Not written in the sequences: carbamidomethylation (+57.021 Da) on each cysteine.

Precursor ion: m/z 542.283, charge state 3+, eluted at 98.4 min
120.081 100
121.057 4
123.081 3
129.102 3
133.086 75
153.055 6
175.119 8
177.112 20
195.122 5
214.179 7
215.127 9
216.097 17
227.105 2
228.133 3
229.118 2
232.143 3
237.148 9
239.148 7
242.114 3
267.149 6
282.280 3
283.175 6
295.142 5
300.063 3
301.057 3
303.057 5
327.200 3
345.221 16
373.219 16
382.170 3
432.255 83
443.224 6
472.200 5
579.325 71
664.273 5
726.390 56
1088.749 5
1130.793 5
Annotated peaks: y1 (175.119), y2 (232.143), y3 (345.221), y4 (432.255), y5 (579.325), y6 (726.390), b2 (216.097), b4 (443.224), NL internal (228.133), VE internal (229.118), FF-CO internal (267.149), FF internal (295.142), LNV internal (327.200), NVEE internal (472.200), imm F (120.081)
Call: TNLNVEEVFFSIGR
Certainty: secure
Elemental formula: C73H113N19O23 | Theoretical neutral mass: 1623.8257 Da | Explained intensity: 65% | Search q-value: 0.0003 | Order not shown by the fragments: T1-N2, L3-N4, V5-V8

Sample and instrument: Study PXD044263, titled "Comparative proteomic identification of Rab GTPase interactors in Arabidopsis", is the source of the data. Derived from Arabidopsis thaliana. Recorded for this sample: strain: Col-0; material: roots; treatment: naphthyl acetic acid; dose: 5 µM; time: 3 days after treatment (17 days growth); medium: 0.3x Murashige and Skoog, 1% sucrose, liquid; extract: anti-GFP co-immunoprecipitation of crosslinked microsomes. Digested with trypsin. Instrument: Q Exactive.